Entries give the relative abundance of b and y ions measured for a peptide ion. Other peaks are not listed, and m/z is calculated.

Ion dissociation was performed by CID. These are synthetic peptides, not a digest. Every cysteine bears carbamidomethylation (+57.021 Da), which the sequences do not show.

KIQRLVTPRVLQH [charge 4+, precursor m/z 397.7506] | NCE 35
156.077	12% (y1)
176.120	1% (b4(3+))
199.113	1% (y3(2+))
218.134	1% (y5(3+))
242.186	1% (b2)
246.838	1% (b6(3+))
263.677	1% (b4(2+))
280.520	1% (b7(3+))
284.135	1% (y2)
284.168	1% (y7(3+))
317.191	1% (y8(3+))
320.219	1% (b5(2+))
326.698	1% (y5(2+))
364.905	1% (b9(3+))
369.753	1% (b6(2+))
370.245	1% (b3)
375.224	2% (y6(2+))
397.219	1% (y3)
397.928	1% (b10(3+))
406.919	1% (y10(3+))
420.277	1% (b7(2+))
425.748	3% (y7(2+))
435.622	2% (b11(3+))
449.605	38% (y11(3+))
475.283	1% (y8(2+))
478.309	26% (b12(3+))
487.300	100% (y12(3+))
496.288	2% (y4)
526.346	1% (b4)
531.825	3% (y9(2+))
546.854	1% (b9(2+))
596.388	8% (b10(2+))
609.875	1% (y10(2+))
639.430	2% (b5)
652.930	17% (b11(2+))
673.904	1% (y11(2+))
738.498	1% (b6)
749.442	1% (y6)
839.546	1% (b7)
850.489	1% (y7)
949.558	1% (y8)
1062.642	1% (y9)

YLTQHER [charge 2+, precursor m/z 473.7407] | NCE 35
175.119	13% (y1)
277.155	29% (b2)
285.143	2% (y4(2+))
304.162	13% (y2)
322.164	3% (b5(2+))
335.667	51% (y5(2+))
378.202	22% (b3)
386.685	3% (b6(2+))
392.209	13% (y6(2+))
441.220	46% (y3)
506.261	2% (b4)
569.279	19% (y4)
643.320	9% (b5)
670.327	100% (y5)
772.362	9% (b6)
783.411	5% (y6)

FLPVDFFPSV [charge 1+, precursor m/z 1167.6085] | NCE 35
358.213	1% (b3)
449.239	9% (y4)
457.281	1% (b4)
572.308	5% (b5)
596.308	2% (y5)
711.335	1% (y6)
719.376	14% (b6)
810.403	1% (y7)
866.445	100% (b7)
907.456	60% (y8)
963.497	5% (b8)
1020.540	1% (y9)
1050.530	12% (b9)

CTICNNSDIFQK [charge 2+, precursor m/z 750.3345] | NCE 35
262.086	13% (b2)
275.171	12% (y2)
369.195	4% (y6(2+))
375.170	17% (b3)
422.240	100% (y3)
426.217	1% (y7(2+))
483.238	1% (y8(2+))
535.200	43% (b4)
535.324	43% (y4)
563.253	7% (y9(2+))
619.795	23% (y10(2+))
649.243	9% (b5)
650.351	27% (y5)
670.319	9% (y11(2+))
737.383	27% (y6)
763.286	5% (b6)
850.318	3% (b7)
851.426	30% (y7)
965.345	73% (b8)
965.469	73% (y8)
1078.429	33% (b9)
1125.499	89% (y9)
1225.498	22% (b10)
1238.583	34% (y10)
1339.631	1% (y11)
1353.556	19% (b11)

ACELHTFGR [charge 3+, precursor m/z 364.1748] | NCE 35
116.574	1% (y2(2+))
175.119	1% (y1)
190.108	1% (y3(2+))
232.075	48% (b2)
232.140	48% (y2)
240.632	4% (y4(2+))
306.134	12% (b5(2+))
309.161	22% (y5(2+))
356.658	37% (b6(2+))
361.118	1% (b3)
379.209	9% (y3)
430.192	100% (b7(2+))
430.225	100% (y7(2+))
474.202	2% (b4)
480.257	26% (y4)
510.240	68% (y8(2+))
611.261	2% (b5)
617.315	2% (y5)
712.308	1% (b6)
730.399	1% (y6)
859.377	1% (b7)
859.442	1% (y7)

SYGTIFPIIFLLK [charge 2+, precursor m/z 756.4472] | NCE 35
251.103	3% (b2)
260.197	1% (y2)
308.124	1% (b3)
373.281	4% (y3)
409.172	6% (b4)
495.823	1% (y8(2+))
520.349	5% (y4)
522.256	13% (b5)
552.365	1% (y9(2+))
602.889	1% (y10(2+))
631.400	1% (y11(2+))
633.433	5% (y5)
669.324	8% (b6)
843.570	39% (y7)
879.461	1% (b8)
990.639	100% (y8)
992.545	5% (b9)
1103.723	23% (y9)
1139.614	2% (b10)
1204.770	4% (y10)
1252.698	2% (b11)
1261.792	12% (y11)
1365.782	1% (b12)

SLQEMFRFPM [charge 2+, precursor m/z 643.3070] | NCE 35
201.123	2% (b2)
247.111	57% (y2)
329.182	3% (b3)
349.178	1% (y5(2+))
394.180	46% (y3)
446.721	1% (b7(2+))
458.225	9% (b4)
479.220	1% (y7(2+))
520.255	4% (b8(2+))
543.249	57% (y8(2+))
550.281	40% (y4)
568.781	38% (b9(2+))
589.265	24% (b5)
697.349	50% (y5)
736.333	16% (b6)
828.390	20% (y6)
892.435	54% (b7)
957.432	23% (y7)
1039.503	100% (b8)
1085.491	6% (y8)
1198.575	1% (y9)

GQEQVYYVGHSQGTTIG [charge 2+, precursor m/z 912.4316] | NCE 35
290.171	2% (y3)
315.130	2% (b3)
391.219	1% (y4)
443.188	3% (b4)
448.240	5% (y5)
542.257	16% (b5)
560.275	1% (y11(2+))
576.299	5% (y6)
581.270	2% (b10(2+))
663.331	5% (y7)
691.341	2% (y13(2+))
705.320	13% (b6)
717.326	2% (b13(2+))
755.370	4% (y14(2+))
767.850	11% (b14(2+))
800.390	32% (y8)
818.374	40% (b15(2+))
819.892	53% (y15(2+))
857.411	100% (y9)
868.384	28% (b7)
874.916	82% (b16(2+))
956.480	21% (y10)
967.452	29% (b8)
1024.473	4% (b9)
1119.543	32% (y11)
1161.532	9% (b10)
1248.564	5% (b11)
1282.606	35% (y12)
1376.623	18% (b12)
1381.675	6% (y13)
1433.644	6% (b13)
1509.733	2% (y14)
1534.692	12% (b14)
1635.740	1% (b15)
1638.776	1% (y15)

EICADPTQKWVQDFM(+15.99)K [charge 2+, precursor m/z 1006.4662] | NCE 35
294.148	3% (y2)
403.165	4% (b3)
441.217	17% (y3)
474.202	3% (b4)
522.245	1% (b9(2+))
549.276	1% (y8(2+))
556.244	11% (y4)
589.229	14% (b5)
613.305	3% (y9(2+))
615.285	2% (b10(2+))
684.302	13% (y5)
686.281	1% (b6)
712.356	71% (y11(2+))
728.848	2% (b12(2+))
769.869	7% (y12(2+))
783.371	16% (y6)
786.362	2% (b13(2+))
787.329	5% (b7)
805.388	6% (y13(2+))
859.896	7% (b14(2+))
885.403	24% (y14(2+))
915.388	11% (b8)
933.413	8% (b15(2+))
969.450	26% (y7)
1043.483	5% (b9)
1097.545	13% (y8)
1225.603	4% (y9)
1229.562	13% (b10)
1326.651	3% (y10)
1328.630	23% (b11)
1423.704	100% (y11)
1456.689	10% (b12)
1538.731	10% (y12)
1571.716	32% (b13)
1609.768	5% (y13)
1718.784	6% (b14)
1769.799	1% (y14)
1865.820	2% (b15)
1882.883	1% (y15)

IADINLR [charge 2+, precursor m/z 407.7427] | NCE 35
175.119	2% (y1)
185.128	28% (b2)
258.169	1% (y4(2+))
288.203	2% (y2)
300.155	11% (b3)
315.682	1% (y5(2+))
351.201	2% (y6(2+))
402.246	12% (y3)
413.239	1% (b4)
515.330	10% (y4)
527.282	1% (b5)
630.357	100% (y5)
640.366	1% (b6)
701.394	24% (y6)

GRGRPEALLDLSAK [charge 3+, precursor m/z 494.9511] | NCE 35
147.113	2% (y1)
153.095	1% (y3(2+))
209.637	1% (y4(2+))
214.130	2% (b2)
218.150	5% (y2)
262.656	1% (b5(2+))
267.150	1% (y5(2+))
305.182	3% (y3)
323.692	1% (y6(2+))
327.178	5% (b6(2+))
362.696	2% (b7(2+))
380.234	1% (y7(2+))
415.753	1% (y8(2+))
418.266	46% (y4)
419.238	11% (b8(2+))
427.252	2% (b4)
475.780	8% (b9(2+))
480.274	1% (y9(2+))
524.305	3% (b5)
528.800	2% (y10(2+))
533.293	100% (y5)
533.294	100% (b10(2+))
589.836	15% (b11(2+))
606.851	1% (y11(2+))
633.352	34% (b12(2+))
635.362	47% (y12(2+))
646.377	7% (y6)
668.870	45% (b13(2+))
713.412	1% (y13(2+))
724.385	1% (b7)
759.461	2% (y7)
830.498	2% (y8)
837.469	1% (b8)
950.553	1% (b9)
959.541	1% (y9)
1056.594	1% (y10)

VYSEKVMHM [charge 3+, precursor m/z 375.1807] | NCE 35
144.062	1% (y2(2+))
150.058	3% (y1)
259.117	2% (y4(2+))
263.139	15% (b2)
287.117	1% (y2)
304.158	1% (b5(2+))
323.164	1% (y5(2+))
350.171	1% (b3)
353.692	1% (b6(2+))
387.685	1% (y6(2+))
418.158	2% (y3)
419.212	1% (b7(2+))
431.202	100% (y7(2+))
479.214	1% (b4)
487.742	5% (b8(2+))
512.733	67% (y8(2+))
517.226	2% (y4)
607.309	1% (b5)
645.321	1% (y5)
706.377	1% (b6)
774.364	1% (y6)
837.417	1% (b7)
861.396	1% (y7)